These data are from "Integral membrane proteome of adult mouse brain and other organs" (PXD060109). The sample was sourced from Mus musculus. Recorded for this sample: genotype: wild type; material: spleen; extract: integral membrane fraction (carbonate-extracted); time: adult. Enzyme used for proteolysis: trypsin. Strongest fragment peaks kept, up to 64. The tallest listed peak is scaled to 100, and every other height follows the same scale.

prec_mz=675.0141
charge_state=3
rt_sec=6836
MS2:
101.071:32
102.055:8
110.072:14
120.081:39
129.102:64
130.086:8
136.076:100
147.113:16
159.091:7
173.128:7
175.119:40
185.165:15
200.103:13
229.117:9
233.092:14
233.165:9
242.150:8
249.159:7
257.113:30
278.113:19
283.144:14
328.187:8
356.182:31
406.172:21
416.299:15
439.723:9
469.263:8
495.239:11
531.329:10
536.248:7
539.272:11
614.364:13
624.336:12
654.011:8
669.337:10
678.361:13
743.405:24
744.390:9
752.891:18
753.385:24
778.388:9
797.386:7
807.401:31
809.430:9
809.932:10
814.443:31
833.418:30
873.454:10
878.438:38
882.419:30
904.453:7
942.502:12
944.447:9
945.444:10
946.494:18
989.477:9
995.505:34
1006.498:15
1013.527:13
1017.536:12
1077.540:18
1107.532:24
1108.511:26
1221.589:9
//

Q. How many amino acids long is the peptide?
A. 17 residues long.

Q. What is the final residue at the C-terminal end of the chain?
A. R = arginine.

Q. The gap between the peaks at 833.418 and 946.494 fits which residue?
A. The step is 113.076; leucine or isoleucine (L/I) has residue mass 113.084 and matches it.

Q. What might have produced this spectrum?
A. YNQLKDAIAQAEM(+15.99)DLKR, probability 0.99

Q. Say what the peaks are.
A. 101.07 [imm Q], 102.06 [imm E], 136.08 [imm Y], 175.12 [y1], 200.10 [int AQ], 229.12 [int DL], 242.15 [int QL], 278.11 [b2], 406.17 [b3], 416.30 [y3], 439.72 [y7^2], 495.24 [y8-17^2], 531.33 [y4], 539.27 [y9^2], 614.36 [y5-64], 669.34 [p-17^3], 678.36 [y5], 743.41 [y6-64], 744.39 [y13-17^2], 752.89 [y13^2], 753.39 [y13^2 iso1], 807.40 [y6], 809.43 [y14^2], 809.93 [y14^2 iso1], 814.44 [y7-64], 833.42 [b7], 873.45 [y15^2], 878.44 [y7], 942.50 [y8-64], 946.49 [b8], 989.48 [y8-17], 1006.50 [y8], 1017.54 [b9], 1077.54 [y9]

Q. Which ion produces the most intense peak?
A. The signal at m/z 136.076 is annotated imm Y: the immonium ion of tyrosine.